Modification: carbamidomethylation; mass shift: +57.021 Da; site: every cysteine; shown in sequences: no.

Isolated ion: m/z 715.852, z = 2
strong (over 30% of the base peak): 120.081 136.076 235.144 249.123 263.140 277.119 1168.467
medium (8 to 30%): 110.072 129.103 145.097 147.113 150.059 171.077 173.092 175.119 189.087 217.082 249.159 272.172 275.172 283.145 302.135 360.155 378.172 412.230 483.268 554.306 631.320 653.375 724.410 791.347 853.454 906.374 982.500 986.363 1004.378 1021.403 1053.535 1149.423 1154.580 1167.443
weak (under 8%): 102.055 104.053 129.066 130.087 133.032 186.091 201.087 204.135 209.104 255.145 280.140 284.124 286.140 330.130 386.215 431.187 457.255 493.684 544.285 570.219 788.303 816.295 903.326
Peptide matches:
- FETAEEAVAAHAGK: 99%
Elemental formula: C62H95N17O22 | Bonds covered: 12 of 13 | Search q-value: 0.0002 | Source protein: RRM domain-containing protein (hrpu-2, G4SPY0) | Location: 418-431 | Neutral mass: 1429.689 Da
Peak assignments: 147.11 -> y_1 | 204.14 -> y_2 | 275.17 -> y_3 | 412.23 -> y_4 | 483.27 -> y_5 | 554.31 -> y_6 | 653.38 -> y_7 | 724.41 -> y_8 | 853.45 -> y_9 | 982.50 -> y_10 | 1053.54 -> y_11 | 1154.58 -> y_12 | 277.12 -> b_2 | 129.10 -> y_1-H2O | 130.09 -> y_1-NH3 | 360.16 -> b_3-H2O | 249.12 -> a_2 | 280.14 -> int(AAH) | 284.12 -> int(ETA-H2O) | 302.14 -> int(ETA) | 330.13 -> int(AEE) | 102.06 -> immonium E | 110.07 -> immonium H | 120.08 -> immonium F

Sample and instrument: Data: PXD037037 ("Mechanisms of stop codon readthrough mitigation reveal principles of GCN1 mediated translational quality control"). The study covers Caenorhabditis elegans and Homo sapiens. Protease used: trypsin. Fragment spectra were generated by HCD and measured on Q Exactive HF.